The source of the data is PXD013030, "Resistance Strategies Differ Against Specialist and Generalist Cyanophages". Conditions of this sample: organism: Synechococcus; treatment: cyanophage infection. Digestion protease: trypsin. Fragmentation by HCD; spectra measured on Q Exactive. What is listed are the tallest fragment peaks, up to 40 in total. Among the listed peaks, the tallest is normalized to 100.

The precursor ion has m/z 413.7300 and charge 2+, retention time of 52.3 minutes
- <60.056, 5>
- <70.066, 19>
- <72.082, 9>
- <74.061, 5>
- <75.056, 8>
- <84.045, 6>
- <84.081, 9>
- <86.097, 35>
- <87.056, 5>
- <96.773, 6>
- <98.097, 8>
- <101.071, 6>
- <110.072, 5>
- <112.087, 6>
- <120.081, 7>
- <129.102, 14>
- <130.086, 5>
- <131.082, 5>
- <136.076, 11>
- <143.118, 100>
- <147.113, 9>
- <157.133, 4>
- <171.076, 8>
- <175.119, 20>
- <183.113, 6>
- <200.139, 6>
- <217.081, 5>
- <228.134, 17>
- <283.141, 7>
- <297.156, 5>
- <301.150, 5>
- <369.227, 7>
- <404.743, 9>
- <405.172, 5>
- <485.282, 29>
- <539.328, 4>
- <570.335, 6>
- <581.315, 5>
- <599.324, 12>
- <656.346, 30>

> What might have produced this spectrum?
(+57.02)-IGNPVNR [0.85]

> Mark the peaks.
{"y1": 175.119, "y4": 485.282, "y5": 599.324, "y6": 656.346, "b2": 228.134, "a1": 143.118, "a2": 200.139, "P immonium": 70.066, "V immonium": 72.082, "L/I immonium": 86.097, "N immonium": 87.056, "R-17 immonium": 112.087}

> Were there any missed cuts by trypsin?
No missed cleavages.

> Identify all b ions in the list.
b2.